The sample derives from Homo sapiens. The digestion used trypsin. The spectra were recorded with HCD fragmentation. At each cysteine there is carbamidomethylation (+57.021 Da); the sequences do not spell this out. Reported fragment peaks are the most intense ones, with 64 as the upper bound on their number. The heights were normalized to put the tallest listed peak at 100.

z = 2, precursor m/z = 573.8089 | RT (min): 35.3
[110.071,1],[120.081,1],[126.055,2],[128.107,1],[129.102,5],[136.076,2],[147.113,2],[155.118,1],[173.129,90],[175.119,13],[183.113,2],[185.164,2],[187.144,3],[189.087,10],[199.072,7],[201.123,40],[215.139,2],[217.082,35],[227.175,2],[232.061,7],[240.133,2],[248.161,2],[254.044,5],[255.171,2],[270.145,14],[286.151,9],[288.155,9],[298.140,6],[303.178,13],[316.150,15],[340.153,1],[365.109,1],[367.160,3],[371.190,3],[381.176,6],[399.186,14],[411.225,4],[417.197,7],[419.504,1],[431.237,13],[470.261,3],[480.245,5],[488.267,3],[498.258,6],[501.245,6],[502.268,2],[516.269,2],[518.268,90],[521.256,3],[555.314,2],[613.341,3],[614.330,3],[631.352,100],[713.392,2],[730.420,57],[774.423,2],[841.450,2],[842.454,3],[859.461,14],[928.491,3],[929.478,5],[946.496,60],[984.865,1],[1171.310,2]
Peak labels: {"175.119": "y1", "303.178": "y2", "431.237": "y3", "518.268": "y4", "631.352": "y5", "730.420": "y6", "859.461": "y7", "946.496": "y8", "201.123": "b2", "288.155": "b3", "417.197": "b4", "516.269": "b5", "286.151": "y2-NH3", "501.245": "y4-NH3", "613.341": "y5-H2O", "614.330": "y5-NH3", "713.392": "y6-NH3", "841.450": "y7-H2O", "928.491": "y8-H2O", "183.113": "b2-H2O", "270.145": "b3-H2O", "399.186": "b4-H2O", "498.258": "b5-H2O", "173.129": "a2", "189.087": "int SE-CO", "199.072": "int SE-H2O", "217.082": "int SE", "298.140": "int SEV-H2O", "316.150": "int SEV"}
Call: SLSEVLSQQR
How sure: 0.99
Runners-up: n/a
Calculated monoisotopic mass: 1145.6041 Da; Matched intensity: 87%; Cleavages seen: 8 of 9; Protein match: Zinc finger and SCAN domain-containing protein 29 (ZSCAN29, Q8IWY8); Neutral mass: 1145.603 Da; Residues the ladder does not order: S1-L2